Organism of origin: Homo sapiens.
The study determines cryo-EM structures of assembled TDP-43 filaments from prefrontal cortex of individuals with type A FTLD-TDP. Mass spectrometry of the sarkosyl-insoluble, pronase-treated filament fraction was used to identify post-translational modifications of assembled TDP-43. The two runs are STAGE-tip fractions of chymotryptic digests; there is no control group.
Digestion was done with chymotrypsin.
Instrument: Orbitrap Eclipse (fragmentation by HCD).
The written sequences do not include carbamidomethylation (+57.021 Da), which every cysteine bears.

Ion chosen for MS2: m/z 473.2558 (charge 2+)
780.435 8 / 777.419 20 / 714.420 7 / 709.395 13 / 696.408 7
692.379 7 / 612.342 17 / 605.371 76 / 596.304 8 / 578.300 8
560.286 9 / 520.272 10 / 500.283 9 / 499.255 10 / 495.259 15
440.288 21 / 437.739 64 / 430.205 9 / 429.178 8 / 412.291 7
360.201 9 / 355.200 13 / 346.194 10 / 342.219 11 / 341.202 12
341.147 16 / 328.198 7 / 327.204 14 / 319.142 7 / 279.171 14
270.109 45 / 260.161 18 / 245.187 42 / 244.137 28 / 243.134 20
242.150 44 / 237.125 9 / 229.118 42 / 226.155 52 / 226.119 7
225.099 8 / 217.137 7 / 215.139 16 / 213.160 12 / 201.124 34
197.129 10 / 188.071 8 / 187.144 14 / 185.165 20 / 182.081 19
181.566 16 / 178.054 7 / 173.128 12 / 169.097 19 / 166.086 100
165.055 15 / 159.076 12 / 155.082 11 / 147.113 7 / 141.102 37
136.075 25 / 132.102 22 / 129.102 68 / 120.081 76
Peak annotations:
166.086 y1 +F
279.171 y2 +L
605.371 y5 +PKT
777.419 y7 +GD
437.739 y8++ +P
169.097 b2 +AP
226.119 b3 +G
341.147 b4 +D
780.435 b8
141.102 a2
270.109 PGD internal
327.204 PKT internal
440.288 PKTL internal
495.259 PGDPK internal
596.304 PGDPKT internal
120.081 imm F
Proposed sequence: APGDPKTLF [0.99]
Modifications: none | Formula: C44H68N10O13 | Monoisotopic mass: 944.4967 Da | Bonds covered: 6 of 8 | Species: Homo sapiens